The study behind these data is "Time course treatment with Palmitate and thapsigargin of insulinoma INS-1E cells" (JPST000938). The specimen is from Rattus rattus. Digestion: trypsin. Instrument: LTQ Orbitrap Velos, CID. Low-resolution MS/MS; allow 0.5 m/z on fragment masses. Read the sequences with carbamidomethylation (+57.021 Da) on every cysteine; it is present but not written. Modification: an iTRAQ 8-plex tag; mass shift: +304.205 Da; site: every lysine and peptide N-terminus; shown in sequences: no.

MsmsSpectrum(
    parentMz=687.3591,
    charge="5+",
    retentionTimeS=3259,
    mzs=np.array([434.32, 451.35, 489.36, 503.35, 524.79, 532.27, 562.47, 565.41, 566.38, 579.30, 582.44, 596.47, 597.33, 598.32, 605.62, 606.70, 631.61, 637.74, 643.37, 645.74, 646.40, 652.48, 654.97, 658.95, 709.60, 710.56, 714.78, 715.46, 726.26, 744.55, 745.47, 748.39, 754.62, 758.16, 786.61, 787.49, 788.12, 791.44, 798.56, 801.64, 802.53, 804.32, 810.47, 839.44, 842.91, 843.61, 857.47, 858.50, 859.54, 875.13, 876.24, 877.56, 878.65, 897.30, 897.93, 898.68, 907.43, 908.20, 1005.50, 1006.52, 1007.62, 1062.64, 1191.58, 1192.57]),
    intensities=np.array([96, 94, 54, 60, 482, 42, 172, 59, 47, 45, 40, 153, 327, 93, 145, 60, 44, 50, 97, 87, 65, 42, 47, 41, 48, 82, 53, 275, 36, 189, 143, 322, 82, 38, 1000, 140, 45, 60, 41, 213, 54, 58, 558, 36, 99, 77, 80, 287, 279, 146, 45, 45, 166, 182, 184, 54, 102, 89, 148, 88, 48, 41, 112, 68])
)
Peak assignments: 451.35 y1; 565.41 y2; 786.61 y8^2+; 643.37 y11^3+; 748.39 y14^3+; 897.30 y19^3+; 434.32 b1; 597.33 b2; 744.55 b3; 858.50 b5; 1005.50 b6; 1062.64 b7; 1191.58 b8; 596.47 b8^2+; 710.56 b10^2+; 875.13 b13^2+; 579.30 b2-H2O; 801.64 b12-H2O^2+ or b4; 810.47 b12^2+ or y16^3+; 598.32 b2 iso1; 1006.52 b6 iso1; 1192.57 b8 iso1
Proposed peptide: EYFGGFGEVESIELPM(ox)DNKTNK - 0.99
Modified residues: oxidation on M16 | Chemical formula: C132[13C]21H238N35[15N]3O48S | Monoisotopic mass: 3431.7687 Da | Mass error: -2.8 ppm | Explained intensity: 53% | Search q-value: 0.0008 | Order taken from the database: V9-E10, I12-E13, P15-T20